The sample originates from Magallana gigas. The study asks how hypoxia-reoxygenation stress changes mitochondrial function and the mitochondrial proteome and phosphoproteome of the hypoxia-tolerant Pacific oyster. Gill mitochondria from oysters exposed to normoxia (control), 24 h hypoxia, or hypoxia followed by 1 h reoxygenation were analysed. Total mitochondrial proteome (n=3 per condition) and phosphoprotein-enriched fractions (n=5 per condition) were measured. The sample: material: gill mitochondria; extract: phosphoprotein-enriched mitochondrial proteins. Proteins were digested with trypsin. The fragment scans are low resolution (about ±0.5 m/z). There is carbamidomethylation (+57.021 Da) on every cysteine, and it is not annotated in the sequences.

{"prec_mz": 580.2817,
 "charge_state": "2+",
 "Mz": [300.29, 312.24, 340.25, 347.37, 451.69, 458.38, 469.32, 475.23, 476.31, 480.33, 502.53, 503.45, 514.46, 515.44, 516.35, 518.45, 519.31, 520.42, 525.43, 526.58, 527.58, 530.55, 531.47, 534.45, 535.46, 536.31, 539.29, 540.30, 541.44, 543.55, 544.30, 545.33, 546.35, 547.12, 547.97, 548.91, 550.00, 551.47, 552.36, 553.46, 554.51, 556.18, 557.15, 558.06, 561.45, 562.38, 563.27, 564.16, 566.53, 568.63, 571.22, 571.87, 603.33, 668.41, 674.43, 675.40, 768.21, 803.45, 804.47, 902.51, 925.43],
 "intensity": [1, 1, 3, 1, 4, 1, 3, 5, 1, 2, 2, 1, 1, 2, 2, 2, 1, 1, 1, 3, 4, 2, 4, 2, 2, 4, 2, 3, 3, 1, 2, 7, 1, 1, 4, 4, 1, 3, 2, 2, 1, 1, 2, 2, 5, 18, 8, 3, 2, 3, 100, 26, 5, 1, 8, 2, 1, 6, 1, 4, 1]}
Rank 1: QEVEAQQEAK
Reliability: confident
Mods: none | Molecular formula: C47H78N14O20 | Error: -2.4 ppm | Explained intensity: 50% | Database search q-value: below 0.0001 | Order not shown by the fragments: Q7-K10
Matched peaks: 340.25 is b(3)-NH3; 469.32 is b(4)-NH3; 475.23 is y(4); 476.31 is y(4)+i; 516.35 is y(9)²⁺; 539.29 is b(5)-H2O; 540.30 is b(5)-NH3; 571.22 is precursor-H2O²⁺; 603.33 is y(5); 674.43 is y(6); 675.40 is y(6)+i; 803.45 is y(7); 804.47 is y(7)+i; 902.51 is y(8)